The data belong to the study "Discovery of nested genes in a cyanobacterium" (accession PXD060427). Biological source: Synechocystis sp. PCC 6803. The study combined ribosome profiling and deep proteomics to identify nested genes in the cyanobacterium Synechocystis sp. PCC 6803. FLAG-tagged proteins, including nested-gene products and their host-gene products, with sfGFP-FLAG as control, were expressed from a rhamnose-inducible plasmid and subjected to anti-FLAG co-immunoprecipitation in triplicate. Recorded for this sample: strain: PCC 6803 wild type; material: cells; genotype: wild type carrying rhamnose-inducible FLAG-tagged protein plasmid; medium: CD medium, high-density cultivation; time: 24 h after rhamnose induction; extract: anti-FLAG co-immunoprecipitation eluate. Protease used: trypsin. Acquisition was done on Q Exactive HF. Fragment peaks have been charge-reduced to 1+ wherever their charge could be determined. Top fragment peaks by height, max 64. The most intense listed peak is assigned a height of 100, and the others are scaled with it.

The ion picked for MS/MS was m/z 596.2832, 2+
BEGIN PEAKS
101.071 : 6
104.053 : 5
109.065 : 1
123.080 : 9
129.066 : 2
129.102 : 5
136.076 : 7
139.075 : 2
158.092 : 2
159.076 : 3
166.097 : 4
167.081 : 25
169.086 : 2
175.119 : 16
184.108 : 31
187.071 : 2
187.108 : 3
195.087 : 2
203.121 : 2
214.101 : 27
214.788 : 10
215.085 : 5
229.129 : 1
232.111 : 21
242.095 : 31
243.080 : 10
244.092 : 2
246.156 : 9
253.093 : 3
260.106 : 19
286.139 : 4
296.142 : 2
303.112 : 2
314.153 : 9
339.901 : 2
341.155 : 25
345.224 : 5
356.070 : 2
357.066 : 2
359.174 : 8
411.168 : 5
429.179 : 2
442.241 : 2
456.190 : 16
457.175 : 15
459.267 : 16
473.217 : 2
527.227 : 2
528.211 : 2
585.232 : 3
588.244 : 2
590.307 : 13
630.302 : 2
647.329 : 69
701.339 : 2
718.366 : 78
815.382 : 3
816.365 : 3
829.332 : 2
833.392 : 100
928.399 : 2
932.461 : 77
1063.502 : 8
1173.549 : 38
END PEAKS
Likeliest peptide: QMVDAGMNVAR - 0.99
Modifications: none | Elemental formula: C47H82N16O16S2 | Error: -1.5 ppm | Explained intensity: 71% | Backbone bonds with an ion: 10 of 10 | Source protein: Pyruvate kinase 1 (pyk1, Q55863) | Location: 36-46 | Taxon: Synechocystis sp. | Order taken from the database: none
Interpreted peaks:
BEGIN PEAKS
101.071 : 6 <a1>
104.053 : 5 <imm(M)>
109.065 : 1 <unknown>
123.080 : 9 <unknown>
129.066 : 2 <AG internal>
129.102 : 5 <unknown>
136.076 : 7 <unknown>
139.075 : 2 <unknown>
158.092 : 2 <y1-NH3>
159.076 : 3 <DA-CO internal>
166.097 : 4 <unknown>
167.081 : 25 <unknown>
169.086 : 2 <unknown>
175.119 : 16 <y1>
184.108 : 31 <unknown>
187.071 : 2 <DA internal>
187.108 : 3 <unknown>
195.087 : 2 <unknown>
203.121 : 2 <unknown>
214.101 : 27 <unknown>
214.788 : 10 <unknown>
215.085 : 5 <unknown>
229.129 : 1 <y2-NH3>
232.111 : 21 <a2>
242.095 : 31 <b2-H2O>
243.080 : 10 <b2-NH3>
244.092 : 2 <DAG internal>
246.156 : 9 <y2>
253.093 : 3 <unknown>
260.106 : 19 <b2>
286.139 : 4 <VDA internal>
296.142 : 2 <unknown>
303.112 : 2 <GMN internal>
314.153 : 9 <unknown>
339.901 : 2 <unknown>
341.155 : 25 <unknown>
345.224 : 5 <y3>
356.070 : 2 <unknown>
357.066 : 2 <unknown>
359.174 : 8 <b3>
411.168 : 5 <unknown>
429.179 : 2 <unknown>
442.241 : 2 <y4-NH3>
456.190 : 16 <b4-H2O>
457.175 : 15 <b4-NH3>
459.267 : 16 <y4>
473.217 : 2 <unknown>
527.227 : 2 <b5-H2O>
528.211 : 2 <b5-NH3>
585.232 : 3 <b6-NH3>
588.244 : 2 <unknown>
590.307 : 13 <y5>
630.302 : 2 <y6-NH3>
647.329 : 69 <y6>
701.339 : 2 <y7-NH3>
718.366 : 78 <y7>
815.382 : 3 <y8-H2O>
816.365 : 3 <y8-NH3>
829.332 : 2 <b8-H2O>
833.392 : 100 <y8>
928.399 : 2 <b9-H2O>
932.461 : 77 <y9>
1063.502 : 8 <y10>
1173.549 : 38 <unknown>
END PEAKS